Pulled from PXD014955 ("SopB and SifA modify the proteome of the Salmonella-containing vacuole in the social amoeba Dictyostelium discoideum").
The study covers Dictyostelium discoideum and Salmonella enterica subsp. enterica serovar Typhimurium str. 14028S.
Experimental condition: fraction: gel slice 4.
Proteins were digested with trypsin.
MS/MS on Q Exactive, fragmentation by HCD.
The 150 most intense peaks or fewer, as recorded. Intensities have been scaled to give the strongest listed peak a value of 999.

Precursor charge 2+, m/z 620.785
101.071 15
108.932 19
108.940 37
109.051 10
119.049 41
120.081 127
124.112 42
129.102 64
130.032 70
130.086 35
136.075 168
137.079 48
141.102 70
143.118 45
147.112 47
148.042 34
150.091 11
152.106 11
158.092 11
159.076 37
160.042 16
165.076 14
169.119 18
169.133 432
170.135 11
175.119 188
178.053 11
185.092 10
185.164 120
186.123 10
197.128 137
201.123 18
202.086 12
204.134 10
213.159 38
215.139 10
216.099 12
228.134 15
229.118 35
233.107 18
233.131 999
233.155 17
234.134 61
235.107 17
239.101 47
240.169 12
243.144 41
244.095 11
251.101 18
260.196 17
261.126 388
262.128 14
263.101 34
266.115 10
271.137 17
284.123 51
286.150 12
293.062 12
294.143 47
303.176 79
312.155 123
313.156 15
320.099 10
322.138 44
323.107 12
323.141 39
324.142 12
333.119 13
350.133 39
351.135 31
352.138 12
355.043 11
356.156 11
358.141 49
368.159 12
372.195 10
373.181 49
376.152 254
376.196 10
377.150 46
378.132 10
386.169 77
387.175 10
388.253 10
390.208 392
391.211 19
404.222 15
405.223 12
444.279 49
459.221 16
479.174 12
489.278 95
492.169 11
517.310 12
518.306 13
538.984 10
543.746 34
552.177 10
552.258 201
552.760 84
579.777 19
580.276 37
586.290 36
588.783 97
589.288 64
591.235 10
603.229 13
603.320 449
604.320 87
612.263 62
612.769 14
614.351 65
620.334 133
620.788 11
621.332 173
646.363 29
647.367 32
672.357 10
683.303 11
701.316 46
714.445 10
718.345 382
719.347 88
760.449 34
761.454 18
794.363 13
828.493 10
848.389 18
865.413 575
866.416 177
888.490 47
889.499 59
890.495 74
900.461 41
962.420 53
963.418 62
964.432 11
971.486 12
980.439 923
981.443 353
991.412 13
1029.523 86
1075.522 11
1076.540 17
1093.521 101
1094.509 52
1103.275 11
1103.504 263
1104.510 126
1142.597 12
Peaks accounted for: immonium Q 101.07 | immonium F 120.08 | y1-NH3 158.09 | y1 175.12 | b2-CH4SO 197.13 | internal LD-CO 201.12 | internal SQ 216.10 | internal LD 229.12 | a2 233.13 | a2 13C 234.13 | internal DF-CO 235.11 | b2 261.13 | b2 13C 262.13 | internal DF 263.10 | y2-NH3 286.15 | y2 303.18 | b3-CH4SO 312.16 | b3-CH4SO 13C 313.16 | b3-H2O 358.14 | y3-H2O 372.20 | y3-NH3 373.18 | b3 376.15 | y3 390.21 | y3 13C 391.21 | b4-CH4SO 459.22 | y4 489.28 | internal DFDN 492.17 | y5-NH3 586.29 | precursor-CH4SO++ 588.78 | precursor-CH4SO++ 13C 589.29 | y5 603.32 | y5 13C 604.32 | y6-NH3 701.32 | y6 718.35 | y6 13C 719.35 | y7-NH3 848.39 | y7 865.41 | y7 13C 866.42 | y8-H2O 962.42 | y8-NH3 963.42 | y8 980.44 | y8 13C 981.44 | y9-H2O 1075.52 | y9 1093.52
Possible peptides:
- M(ox)LDFDNVSQR, almost certain
PTMs: oxidation on M1
Chemical formula: C51H81N15O19S
Calculated monoisotopic mass: 1239.5554 Da
Cleavages seen: 9 of 9
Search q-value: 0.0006
Source protein: Probable ATP-citrate synthase (acly, Q54YA0)
Position in protein: 39-48
Species: Dictyostelium discoideum
Order not fixed by the main ion series: none